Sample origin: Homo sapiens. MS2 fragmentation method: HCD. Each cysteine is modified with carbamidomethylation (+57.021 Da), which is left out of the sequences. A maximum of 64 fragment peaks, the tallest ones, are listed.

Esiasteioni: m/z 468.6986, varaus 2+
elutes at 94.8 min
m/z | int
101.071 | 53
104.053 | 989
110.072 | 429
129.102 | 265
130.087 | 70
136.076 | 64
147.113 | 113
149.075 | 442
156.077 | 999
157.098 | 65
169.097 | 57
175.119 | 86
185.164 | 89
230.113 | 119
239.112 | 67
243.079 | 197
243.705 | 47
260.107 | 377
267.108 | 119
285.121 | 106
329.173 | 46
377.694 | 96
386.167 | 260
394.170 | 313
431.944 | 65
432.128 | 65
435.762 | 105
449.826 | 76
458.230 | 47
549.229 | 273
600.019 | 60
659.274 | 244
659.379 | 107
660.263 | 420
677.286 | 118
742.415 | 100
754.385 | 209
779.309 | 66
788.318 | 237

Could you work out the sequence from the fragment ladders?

Converting the precursor at m/z 468.6986 (2+) to neutral mass gives 935.383 Da.

Here is the y series, read from the C-terminus and starting from water plus a proton (19.018):
y1 156.077: +137.059 = H
y2 285.121: +129.044 = E
y3 386.167: +101.046 = T
y4 549.229: +163.062 = Y
y5 677.286: +128.057 = Q
Taking the last y ion from MH+ leaves 259.10 = tentatively C(+57.02) + V, or M + Q, order unknown

Result: [259.10]QYTEH, incomplete where a mass is shown.

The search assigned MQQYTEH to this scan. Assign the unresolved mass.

- MQ: calculated 259.099, observed 259.10
The peptide's calculated mass is 935.381 Da.

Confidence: 99%
Assigned peaks: 156.077 is y(1), 285.121 is y(2), 386.167 is y(3), 549.229 is y(4), 677.286 is y(5), 260.107 is b(2), 267.108 is y(2)-18, 659.274 is y(5)-18, 660.263 is y(5)-17, 788.318 is y(6)-17, 394.170 is y(6)-18^2, 243.079 is b(2)-17, 101.071 is imm. Q, 104.053 is imm. M, 110.072 is imm. H, 136.076 is imm. Y